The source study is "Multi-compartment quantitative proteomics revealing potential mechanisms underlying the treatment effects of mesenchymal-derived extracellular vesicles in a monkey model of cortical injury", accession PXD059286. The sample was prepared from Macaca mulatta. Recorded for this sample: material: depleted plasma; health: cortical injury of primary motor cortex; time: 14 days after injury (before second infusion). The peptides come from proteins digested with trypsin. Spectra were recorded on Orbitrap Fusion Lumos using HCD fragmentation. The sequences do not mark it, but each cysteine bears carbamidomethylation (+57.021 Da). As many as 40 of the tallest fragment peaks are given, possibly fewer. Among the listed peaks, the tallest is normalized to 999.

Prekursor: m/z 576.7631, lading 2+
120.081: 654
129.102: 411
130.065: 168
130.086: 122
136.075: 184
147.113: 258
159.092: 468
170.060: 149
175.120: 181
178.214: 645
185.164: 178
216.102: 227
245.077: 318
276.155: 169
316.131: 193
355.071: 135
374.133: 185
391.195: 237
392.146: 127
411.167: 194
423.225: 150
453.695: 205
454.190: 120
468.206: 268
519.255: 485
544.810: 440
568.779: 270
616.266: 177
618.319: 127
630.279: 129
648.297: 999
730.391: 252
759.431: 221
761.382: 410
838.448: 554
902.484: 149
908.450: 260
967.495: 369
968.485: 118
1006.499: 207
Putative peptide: EDFLEQSER
ID confidence: confident, 99%
PTMs: none; Theoretical neutral mass: 1151.5095 Da; Error: +1.9 ppm; Backbone bonds with an ion: 6 of 8; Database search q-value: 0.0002; Residues whose order the peaks leave open: E1-D2, S7-E8
Fragment assignments:
120.081: 654 [imm(F)]
129.102: 411 [none]
130.065: 168 [none]
130.086: 122 [none]
136.075: 184 [none]
147.113: 258 [none]
159.092: 468 [none]
170.060: 149 [none]
175.120: 181 [y1+]
178.214: 645 [none]
185.164: 178 [none]
216.102: 227 [none]
245.077: 318 [b2+]
276.155: 169 [none]
316.131: 193 [none]
355.071: 135 [none]
374.133: 185 [b3-H2O+]
391.195: 237 [y3+]
392.146: 127 [b3+]
411.167: 194 [none]
423.225: 150 [none]
453.695: 205 [none]
454.190: 120 [none]
468.206: 268 [none]
519.255: 485 [y4+]
544.810: 440 [none]
568.779: 270 [none]
616.266: 177 [b5-H2O+]
618.319: 127 [none]
630.279: 129 [none]
648.297: 999 [y5+]
730.391: 252 [none]
759.431: 221 [none]
761.382: 410 [y6+]
838.448: 554 [none]
902.484: 149 [none]
908.450: 260 [y7+]
967.495: 369 [none]
968.485: 118 [none]
1006.499: 207 [none]